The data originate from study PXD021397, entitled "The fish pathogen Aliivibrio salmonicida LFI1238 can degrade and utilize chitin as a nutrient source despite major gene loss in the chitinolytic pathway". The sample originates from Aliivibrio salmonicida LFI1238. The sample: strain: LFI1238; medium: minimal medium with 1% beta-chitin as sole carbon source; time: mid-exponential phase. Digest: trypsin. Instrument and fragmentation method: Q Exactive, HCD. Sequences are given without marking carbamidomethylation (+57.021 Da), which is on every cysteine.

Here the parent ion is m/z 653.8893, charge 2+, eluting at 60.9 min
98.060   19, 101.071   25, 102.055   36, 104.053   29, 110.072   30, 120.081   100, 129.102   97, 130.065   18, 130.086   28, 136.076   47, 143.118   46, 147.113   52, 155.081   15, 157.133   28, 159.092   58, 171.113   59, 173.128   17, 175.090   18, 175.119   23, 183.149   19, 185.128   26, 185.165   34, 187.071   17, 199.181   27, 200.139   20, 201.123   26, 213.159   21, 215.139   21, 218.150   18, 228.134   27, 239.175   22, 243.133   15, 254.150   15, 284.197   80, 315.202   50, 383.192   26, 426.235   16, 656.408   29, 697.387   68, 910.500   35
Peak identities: 147.113 is y1; 218.150 is y2; 315.202 is y3; 697.387 is y7; 910.500 is y10; 171.113 is b2; 284.197 is b3; 129.102 is y1-H2O; 130.086 is y1-NH3; 200.139 is y2-H2O; 201.123 is y2-NH3; 426.235 is y4-H2O; 143.118 is a2; 228.134 is internal LGG; 254.150 is internal GVP; 383.192 is internal PGVE; 102.055 is imm E
Proposed sequence: GLLLGGVPGVEPAK (firm, 99%)
Elemental formula: C60H103N15O17
Mass error: -1.2 ppm
Organism: Aliivibrio salmonicida
Precursor neutral mass: 1305.764 Da